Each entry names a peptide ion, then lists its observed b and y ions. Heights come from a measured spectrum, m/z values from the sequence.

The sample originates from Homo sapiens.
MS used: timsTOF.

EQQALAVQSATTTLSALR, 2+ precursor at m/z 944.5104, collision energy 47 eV
386.167 72 b3
457.204 55 b4
570.288 53 b5
641.325 52 b6
740.394 100 b7
761.452 33 y7
933.536 65 y9
1020.568 77 y10
1026.521 52 b10
1148.627 57 y11
1247.695 94 y12
1431.817 73 y14

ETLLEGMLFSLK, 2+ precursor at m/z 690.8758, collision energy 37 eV
231.098 32 b2
344.182 100 b3
347.229 49 y3
457.266 44 b4
494.297 43 y4
607.381 57 y5
795.443 92 y7
924.486 59 y8
1037.570 70 y9
1150.654 72 y10

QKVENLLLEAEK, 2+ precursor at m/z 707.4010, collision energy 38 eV
347.193 84 y3
356.229 72 b3
589.319 100 y5
702.403 49 y6
815.487 38 y7
1157.641 61 y10

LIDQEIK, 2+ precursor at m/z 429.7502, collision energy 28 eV
342.202 49 b3
470.261 45 b4
517.298 59 y4
599.304 52 b5
632.325 100 y5
745.409 81 y6

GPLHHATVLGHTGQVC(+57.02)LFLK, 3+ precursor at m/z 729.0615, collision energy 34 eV
260.197 44 y2
407.265 63 y3
542.283 62 b5
560.804 67 b11^2
630.332 71 y11^2
680.380 57 y5
703.868 99 b14^2
753.402 36 b15^2
779.448 36 y6
813.437 60 b8
822.451 100 y15^2
889.960 50 b17^2
890.980 69 y16^2
926.521 37 b9
963.494 62 b18^2
964.528 68 y8
1020.036 56 b19^2
1065.576 58 y9
1120.601 42 b11

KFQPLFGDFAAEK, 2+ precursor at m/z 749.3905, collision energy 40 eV
276.155 54 y2
276.171 31 b2
347.193 65 y3
404.229 64 b3
418.230 32 y4
501.282 15 b4
565.298 79 y5
614.366 38 b5
680.325 41 y6
737.346 100 y7
761.434 56 b6
884.415 67 y8
933.483 41 b8
997.499 28 y9
1080.551 21 b9
1094.552 76 y10
1151.588 6 b10
1222.610 5 y11
1222.625 26 b11
1351.668 19 b12

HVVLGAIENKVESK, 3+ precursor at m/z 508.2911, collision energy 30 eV
336.203 33 b3
363.187 27 y3
417.222 24 y7^2
449.287 20 b4
462.256 19 y4
473.764 21 y8^2
506.309 46 b5
509.282 27 y9^2
537.793 32 y10^2
577.346 100 b6
590.351 27 y5
594.335 27 y11^2
643.869 22 y12^2
645.364 7 b12^2
690.430 19 b7
693.404 17 y13^2
704.394 22 y6
819.472 19 b8
833.436 42 y7
933.515 14 b9
946.520 7 y8
1017.557 17 y9
1074.579 12 y10
1187.663 22 y11

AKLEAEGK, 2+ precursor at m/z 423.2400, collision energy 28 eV
333.177 52 y3
404.214 69 y4
513.303 52 b5
533.257 100 y5
646.341 95 y6
774.436 45 y7

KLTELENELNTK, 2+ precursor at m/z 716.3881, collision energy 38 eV
248.160 64 y2
343.234 100 b3
362.203 30 y3
472.277 50 b4
475.287 49 y4
585.361 22 b5
714.403 31 b6
718.373 24 y6
847.416 54 y7
957.489 7 b8
960.500 26 y8
1089.542 22 y9
1184.616 47 b10
1190.590 13 y10
1303.674 35 y11

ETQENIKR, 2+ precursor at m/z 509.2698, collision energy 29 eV
303.214 69 y2
359.156 92 b3
416.298 64 y3
530.341 100 y4
659.383 81 y5
787.442 80 y6
888.490 82 y7